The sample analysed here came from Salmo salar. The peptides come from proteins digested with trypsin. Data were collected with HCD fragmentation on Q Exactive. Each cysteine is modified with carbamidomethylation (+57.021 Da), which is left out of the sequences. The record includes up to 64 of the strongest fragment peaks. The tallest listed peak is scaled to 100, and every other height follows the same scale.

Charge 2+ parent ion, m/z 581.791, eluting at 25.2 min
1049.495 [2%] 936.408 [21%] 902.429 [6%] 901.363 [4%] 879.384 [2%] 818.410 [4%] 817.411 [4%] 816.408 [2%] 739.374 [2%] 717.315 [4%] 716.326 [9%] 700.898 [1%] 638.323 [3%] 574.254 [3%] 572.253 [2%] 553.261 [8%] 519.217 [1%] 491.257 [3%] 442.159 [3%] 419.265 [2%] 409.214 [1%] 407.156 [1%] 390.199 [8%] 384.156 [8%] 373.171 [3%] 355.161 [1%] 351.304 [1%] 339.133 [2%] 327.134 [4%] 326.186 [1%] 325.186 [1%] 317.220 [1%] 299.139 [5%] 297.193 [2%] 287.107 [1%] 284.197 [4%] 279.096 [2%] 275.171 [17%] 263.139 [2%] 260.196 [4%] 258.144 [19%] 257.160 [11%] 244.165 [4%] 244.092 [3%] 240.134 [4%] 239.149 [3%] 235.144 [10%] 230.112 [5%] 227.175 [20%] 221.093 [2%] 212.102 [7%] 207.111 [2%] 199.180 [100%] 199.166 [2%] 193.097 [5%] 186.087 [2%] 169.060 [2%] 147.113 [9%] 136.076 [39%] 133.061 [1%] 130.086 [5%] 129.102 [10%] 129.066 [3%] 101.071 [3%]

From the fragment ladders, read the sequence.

Since the precursor at m/z 581.791 has charge 2+, its neutral mass is 1161.567 Da.

The y-ion series, read from the C-terminus, with a start of 19.018 (water plus a proton):
y1 147.113: +128.095 = K
y2 275.171: +128.058 = Q
y3 390.199: +115.028 = D
y4 553.261: +163.062 = Y
y5 716.326: +163.065 = Y
y6 879.384: +163.058 = Y
y7 936.408: +57.024 = G
y8 1049.495: +113.087 = L/I
Between the last y ion and the whole peptide (MH+): 113.08 = L/I

b ions, from the N-terminus, starting at a proton (1.007):
b2 227.175: +226.168 = tentatively L/I + L/I
b3 284.197: +57.022 = G

This spectrum was matched to LIGYYYDQK, which has a computed mass of 1161.571 Da. Telling L from I takes more than these masses.

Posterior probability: 99%
Marked peaks:
| m/z | ion |
|---|---|
| 147.113 | y(1) |
| 275.171 | y(2) |
| 390.199 | y(3) |
| 553.261 | y(4) |
| 716.326 | y(5) |
| 879.384 | y(6) |
| 936.408 | y(7) |
| 1049.495 | y(8) |
| 227.175 | b(2) |
| 284.197 | b(3) |
| 129.102 | y(1)-H2O |
| 130.086 | y(1)-NH3 |
| 257.160 | y(2)-H2O |
| 258.144 | y(2)-NH3 |
| 373.171 | y(3)-NH3 |
| 199.180 | a(2) |
| 193.097 | int. GY-CO |
| 221.093 | int. GY |
| 244.092 | int. DQ |
| 279.096 | int. YD |
| 299.139 | int. YY-CO |
| 327.134 | int. YY |
| 384.156 | int. GYY |
| 407.156 | int. YDQ |
| 442.159 | int. YYD |
| 101.071 | imm(Q) |
| 136.076 | imm(Y) |